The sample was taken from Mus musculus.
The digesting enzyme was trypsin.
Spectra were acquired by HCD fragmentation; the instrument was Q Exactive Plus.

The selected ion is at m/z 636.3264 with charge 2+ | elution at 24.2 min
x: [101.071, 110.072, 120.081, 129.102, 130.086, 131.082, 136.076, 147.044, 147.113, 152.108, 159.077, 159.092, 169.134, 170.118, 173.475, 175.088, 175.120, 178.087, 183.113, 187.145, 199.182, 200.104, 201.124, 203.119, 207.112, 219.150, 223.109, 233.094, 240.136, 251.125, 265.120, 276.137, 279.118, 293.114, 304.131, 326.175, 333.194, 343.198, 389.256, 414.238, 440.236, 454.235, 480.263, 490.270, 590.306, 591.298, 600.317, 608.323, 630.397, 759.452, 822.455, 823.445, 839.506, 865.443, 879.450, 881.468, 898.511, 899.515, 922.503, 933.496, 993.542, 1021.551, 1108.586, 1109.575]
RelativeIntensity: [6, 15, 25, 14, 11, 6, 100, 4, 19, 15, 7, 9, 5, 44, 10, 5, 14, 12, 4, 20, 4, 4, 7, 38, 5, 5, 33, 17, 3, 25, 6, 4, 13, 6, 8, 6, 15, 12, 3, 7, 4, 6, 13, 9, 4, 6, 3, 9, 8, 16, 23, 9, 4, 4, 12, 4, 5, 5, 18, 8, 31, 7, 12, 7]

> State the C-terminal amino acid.
Lysine [K].

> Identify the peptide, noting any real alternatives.
YSAQK(hib)QFWK [very likely, 90%]

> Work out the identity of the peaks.
- 101.071: immonium Q
- 120.081: immonium F
- 129.102: y1-H2O
- 130.086: y1-NH3
- 136.076: immonium Y
- 147.113: y1
- 159.092: immonium W
- 223.109: a2
- 233.094: b2-H2O
- 304.131: b3-H2O
- 333.194: y2
- 414.238: internal-AQK(hib)
- 480.263: y3
- 490.270: internal-K(hib)QF
- 591.298: y4-NH3
- 608.323: y4
- 822.455: y5
- 933.496: y6-NH3
- 1021.551: y7
- 1108.586: y8